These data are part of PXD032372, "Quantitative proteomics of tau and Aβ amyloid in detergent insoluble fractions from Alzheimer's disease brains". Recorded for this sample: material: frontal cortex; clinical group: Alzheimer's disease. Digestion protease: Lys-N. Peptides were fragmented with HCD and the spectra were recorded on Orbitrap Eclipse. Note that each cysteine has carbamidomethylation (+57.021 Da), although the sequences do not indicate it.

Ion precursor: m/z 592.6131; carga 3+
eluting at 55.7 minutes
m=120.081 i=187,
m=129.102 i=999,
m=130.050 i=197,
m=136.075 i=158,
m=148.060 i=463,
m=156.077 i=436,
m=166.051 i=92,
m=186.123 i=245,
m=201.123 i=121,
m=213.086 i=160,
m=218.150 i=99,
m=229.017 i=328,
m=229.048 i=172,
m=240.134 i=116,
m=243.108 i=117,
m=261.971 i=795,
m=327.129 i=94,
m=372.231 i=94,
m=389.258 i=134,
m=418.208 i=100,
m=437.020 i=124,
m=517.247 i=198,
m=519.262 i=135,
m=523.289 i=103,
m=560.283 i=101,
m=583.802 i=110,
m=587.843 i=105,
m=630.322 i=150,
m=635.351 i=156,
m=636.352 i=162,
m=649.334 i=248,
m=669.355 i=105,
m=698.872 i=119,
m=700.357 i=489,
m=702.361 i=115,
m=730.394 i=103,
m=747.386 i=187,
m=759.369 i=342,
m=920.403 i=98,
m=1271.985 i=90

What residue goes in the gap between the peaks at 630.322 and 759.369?
Difference 129.047, in line with glutamate (E) (residue mass 129.043).

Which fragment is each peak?
136.08  Y immonium
156.08  y1+
418.21  y3+
517.25  b4+
519.26  y4+
630.32  b5+
759.37  b6+
920.40  y8+

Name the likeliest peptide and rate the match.
KCIDLEPDNATTYVH
Est. probability: 99%

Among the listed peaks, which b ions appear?
b4, b5 and b6.

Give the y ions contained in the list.
y1, y3, y4 and y8.

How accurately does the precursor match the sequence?
Compared with the calculated m/z (592.6138), the error amounts to -1.2 ppm.